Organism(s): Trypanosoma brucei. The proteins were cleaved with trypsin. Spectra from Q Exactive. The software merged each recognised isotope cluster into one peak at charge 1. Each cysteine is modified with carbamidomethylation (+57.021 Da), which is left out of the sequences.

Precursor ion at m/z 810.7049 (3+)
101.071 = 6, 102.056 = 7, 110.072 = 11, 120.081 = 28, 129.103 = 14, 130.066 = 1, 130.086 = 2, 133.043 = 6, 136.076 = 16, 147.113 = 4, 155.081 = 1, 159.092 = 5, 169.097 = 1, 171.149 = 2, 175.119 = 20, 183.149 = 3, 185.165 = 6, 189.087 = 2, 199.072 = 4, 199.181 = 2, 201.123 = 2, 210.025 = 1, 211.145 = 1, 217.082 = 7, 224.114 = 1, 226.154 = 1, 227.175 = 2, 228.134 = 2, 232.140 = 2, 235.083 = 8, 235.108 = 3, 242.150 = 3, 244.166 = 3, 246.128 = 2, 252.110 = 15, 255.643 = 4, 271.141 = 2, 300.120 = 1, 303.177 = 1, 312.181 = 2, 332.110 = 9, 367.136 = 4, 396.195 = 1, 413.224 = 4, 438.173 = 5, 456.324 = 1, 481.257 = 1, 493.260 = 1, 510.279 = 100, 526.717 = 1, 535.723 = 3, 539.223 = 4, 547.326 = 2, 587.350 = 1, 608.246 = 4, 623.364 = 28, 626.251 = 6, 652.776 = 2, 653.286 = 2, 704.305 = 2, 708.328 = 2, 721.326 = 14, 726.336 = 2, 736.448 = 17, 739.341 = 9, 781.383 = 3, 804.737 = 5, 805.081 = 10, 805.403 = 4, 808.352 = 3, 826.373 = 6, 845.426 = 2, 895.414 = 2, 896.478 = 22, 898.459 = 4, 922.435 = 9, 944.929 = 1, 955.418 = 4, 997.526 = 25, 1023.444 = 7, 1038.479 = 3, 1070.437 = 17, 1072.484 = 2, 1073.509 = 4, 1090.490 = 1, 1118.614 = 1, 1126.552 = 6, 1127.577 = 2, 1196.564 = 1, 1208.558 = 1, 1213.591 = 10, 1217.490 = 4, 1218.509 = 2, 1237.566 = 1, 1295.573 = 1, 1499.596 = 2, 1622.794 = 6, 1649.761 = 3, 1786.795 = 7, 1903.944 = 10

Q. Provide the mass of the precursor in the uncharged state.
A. By the relation M = (m/z − 1.00728) × 3, M is 2429.093 Da.

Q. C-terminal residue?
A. Arginine (R).

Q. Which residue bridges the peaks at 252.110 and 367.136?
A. Peak-to-peak difference 115.026; matches aspartate (D), residue mass 115.027.

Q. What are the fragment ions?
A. 175.12 y1 +R, 312.18 y2 +H, 413.22 y3 +T, 510.28 y4 +P, 255.64 y4^2, 623.36 y5 +I, 736.45 y6 +I, 896.48 y7 +C, 997.53 y8 +T, 1126.55 y9 +E, 1213.59 y10 +S, 252.11 b2 +NH, 367.14 b3 +D, 438.17 b4 +A, 539.22 b5 +T, 626.25 b6 +S, 739.34 b7 +L, 826.37 b8 +S, 955.42 b9 +E, 1070.44 b10 +D, 535.72 b10^2, 1217.49 b11 +F, 652.78 b12^2 +S, 396.20 y3-NH3, 493.26 y4-NH3, 303.18 y5-H2O^2, 1196.56 y10-NH3, 235.08 b2-NH3, 608.25 b6-H2O, 721.33 b7-H2O, 808.35 b8-H2O, 526.72 b10-H2O^2, 224.11 a2, 183.15 int. IP-CO, 189.09 int. TS, 199.07 int. SE-H2O, 199.18 int. II-CO, 201.12 int. SL, 211.15 int. IP, 217.08 int. SE, 227.18 int. II, 235.11 int. FS, 332.11 int. SED, 102.06 immonium E, 110.07 immonium H, 120.08 immonium F, 133.04 immonium C(cam)

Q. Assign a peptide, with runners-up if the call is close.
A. NHDATSLSEDFSETCIIPTHR, probability 99%

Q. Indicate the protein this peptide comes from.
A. C3H1-type domain-containing protein (Tb11.46.0009, Q386W1), residues 169 to 189.

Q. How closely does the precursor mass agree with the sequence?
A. The theoretical m/z is 810.7045, which gives an error of +0.5 ppm.

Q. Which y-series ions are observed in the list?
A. y1, y2, y3, y4, y5, y6, y7, y8, y9 and y10.